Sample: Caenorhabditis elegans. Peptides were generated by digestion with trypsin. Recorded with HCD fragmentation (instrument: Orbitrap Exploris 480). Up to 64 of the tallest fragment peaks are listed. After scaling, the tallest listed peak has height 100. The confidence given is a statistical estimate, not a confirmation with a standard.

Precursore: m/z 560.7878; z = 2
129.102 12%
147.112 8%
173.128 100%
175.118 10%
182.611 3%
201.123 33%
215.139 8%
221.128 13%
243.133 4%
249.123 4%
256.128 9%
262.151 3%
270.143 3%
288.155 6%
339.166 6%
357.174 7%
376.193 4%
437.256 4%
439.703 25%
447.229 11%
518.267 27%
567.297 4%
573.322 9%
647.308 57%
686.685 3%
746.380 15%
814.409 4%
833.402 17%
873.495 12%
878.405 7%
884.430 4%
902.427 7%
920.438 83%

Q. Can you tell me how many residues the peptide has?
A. Its length is 11 residues.

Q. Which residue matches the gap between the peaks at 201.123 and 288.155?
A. The distance between the peaks is 87.032, which fits the residue mass of serine (S), 87.032.

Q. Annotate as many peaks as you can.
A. y1 +R 175.118, y2 +S 262.151, y3 +N 376.193, y4 +A 447.229, y5 +A 518.267, y6 +E 647.308, y7 +V 746.380, y8 +S 833.402, y9 +S 920.438, b2 +SI 201.123, b3 +S 288.155, y9-H2O 902.427, b3-H2O 270.143, b4-H2O 357.174, a2 173.128

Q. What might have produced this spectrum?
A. SISSVEAANSR [90%]

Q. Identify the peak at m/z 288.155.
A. mz=288.155; ion=b3; description=the first 3 residues (SIS), charge 1+

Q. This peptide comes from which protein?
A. Protein arginine N-methyltransferase 5 (prmt-5, P46580), residues 37 to 47.